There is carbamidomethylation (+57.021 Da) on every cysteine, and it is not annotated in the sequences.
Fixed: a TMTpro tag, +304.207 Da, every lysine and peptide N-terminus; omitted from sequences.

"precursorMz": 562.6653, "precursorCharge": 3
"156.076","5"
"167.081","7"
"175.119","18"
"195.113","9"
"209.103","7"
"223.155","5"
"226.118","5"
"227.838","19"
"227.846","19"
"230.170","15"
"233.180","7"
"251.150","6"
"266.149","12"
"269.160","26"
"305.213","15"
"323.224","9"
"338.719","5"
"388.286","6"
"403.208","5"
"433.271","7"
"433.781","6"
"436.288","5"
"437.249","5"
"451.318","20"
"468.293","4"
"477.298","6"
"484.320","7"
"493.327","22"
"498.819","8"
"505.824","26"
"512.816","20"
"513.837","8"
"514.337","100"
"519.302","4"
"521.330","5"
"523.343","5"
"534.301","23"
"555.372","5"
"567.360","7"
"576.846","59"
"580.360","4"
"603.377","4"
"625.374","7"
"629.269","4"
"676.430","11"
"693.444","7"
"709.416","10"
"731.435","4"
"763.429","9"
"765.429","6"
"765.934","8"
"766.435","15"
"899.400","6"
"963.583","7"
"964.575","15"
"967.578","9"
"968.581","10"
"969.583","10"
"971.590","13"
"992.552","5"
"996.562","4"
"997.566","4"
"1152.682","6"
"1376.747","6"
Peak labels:
mz,ion
576.846,b5(2+)
269.160,y2
534.301,y5
512.816,b4(2+)
305.213,cleaved tag
266.149,internal-PPA
709.416,b8(2+)
625.374,b6(2+)
251.150,y2-18
1152.682,b5
477.298,b3(2+)
433.781,b2(2+)
437.249,y4
403.208,internal-PPAH
468.293,b3-18(2+)
Suggested sequence: KESAQPPAHL
Posterior probability: 99%
PTMs: only the fixed ones; Chemical formula: C63[13C]14H126N16[15N]4O21; Error: -1.0 ppm; Share of listed intensity explained: 29%; Bonds covered: 6 of 9; From protein: Copper chaperone for superoxide dismutase (CCS, O14618); Precursor neutral mass: 1684.974 Da

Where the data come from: The analysed material came from Homo sapiens. Experimental condition: method: TMTpro 18-plex, Orbitrap HCD MS2. The proteins had been digested by trypsin. MS2 fragmentation method: HCD.